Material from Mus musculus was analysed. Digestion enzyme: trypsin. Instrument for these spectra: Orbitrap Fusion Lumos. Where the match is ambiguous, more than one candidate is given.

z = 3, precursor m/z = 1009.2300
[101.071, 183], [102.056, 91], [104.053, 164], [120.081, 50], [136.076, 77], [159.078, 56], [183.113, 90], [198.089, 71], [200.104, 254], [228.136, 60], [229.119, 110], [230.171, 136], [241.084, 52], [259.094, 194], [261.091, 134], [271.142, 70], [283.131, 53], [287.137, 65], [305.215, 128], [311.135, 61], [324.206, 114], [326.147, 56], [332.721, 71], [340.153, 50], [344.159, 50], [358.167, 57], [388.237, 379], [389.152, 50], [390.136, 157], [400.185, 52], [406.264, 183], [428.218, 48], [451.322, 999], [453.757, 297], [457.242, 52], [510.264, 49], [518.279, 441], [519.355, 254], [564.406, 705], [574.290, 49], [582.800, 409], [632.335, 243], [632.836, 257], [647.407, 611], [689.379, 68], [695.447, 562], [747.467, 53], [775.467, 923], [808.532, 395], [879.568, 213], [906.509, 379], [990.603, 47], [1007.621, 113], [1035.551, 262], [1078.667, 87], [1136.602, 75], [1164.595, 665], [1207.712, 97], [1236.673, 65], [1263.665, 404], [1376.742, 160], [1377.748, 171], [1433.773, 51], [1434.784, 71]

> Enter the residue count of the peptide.
Peptide length = 22 residues.

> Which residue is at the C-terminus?
It is lysine (K).

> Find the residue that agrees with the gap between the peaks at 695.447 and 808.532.
The step is 113.085; leucine or isoleucine (L/I) has residue mass 113.084 and matches it.

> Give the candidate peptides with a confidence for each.
[TMTpro]-TLQQMEEVLGSAQVEAQALMLK[TMTpro]
Posterior probability: 99%

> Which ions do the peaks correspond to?
* 101.071 = imm. Q
* 102.056 = imm. E
* 104.053 = imm. M
* 159.078 = int(SA)
* 200.104 = int(AQ)
* 228.136 = int(QV)
* 229.119 = int(EV)
* 241.084 = int(EE-H2O)
* 259.094 = int(EE)
* 261.091 = int(ME)
* 271.142 = int(AQA)
* 287.137 = int(SAQ)
* 305.215 = whole tag
* 344.159 = int(GSAQ)
* 389.152 = int(QME)
* 390.136 = int(MEE)
* 400.185 = int(EAQA)
* 406.264 = b_1
* 428.218 = int(AQVE)
* 451.322 = y_1
* 564.406 = y_2
* 647.407 = b_3
* 695.447 = y_3
* 747.467 = a_4
* 775.467 = b_4
* 808.532 = y_4
* 879.568 = y_5
* 906.509 = b_5
* 990.603 = y_6-NH3
* 1007.621 = y_6
* 1035.551 = b_6
* 1078.667 = y_7
* 1136.602 = a_7
* 1164.595 = b_7
* 1207.712 = y_8
* 1263.665 = b_8
* 1376.742 = b_9
* 1377.748 = b_9 M+1
* 1433.773 = b_10
* 1434.784 = b_10 M+1

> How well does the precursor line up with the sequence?
theoretical_mz=1009.2234; error=+6.5 ppm.

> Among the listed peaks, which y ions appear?
y1, y2, y3, y4, y5, y6, y7 and y8.

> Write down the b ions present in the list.
b1, b3, b4, b5, b6, b7, b8, b9 and b10.

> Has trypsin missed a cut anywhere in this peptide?
Missed cleavages: none.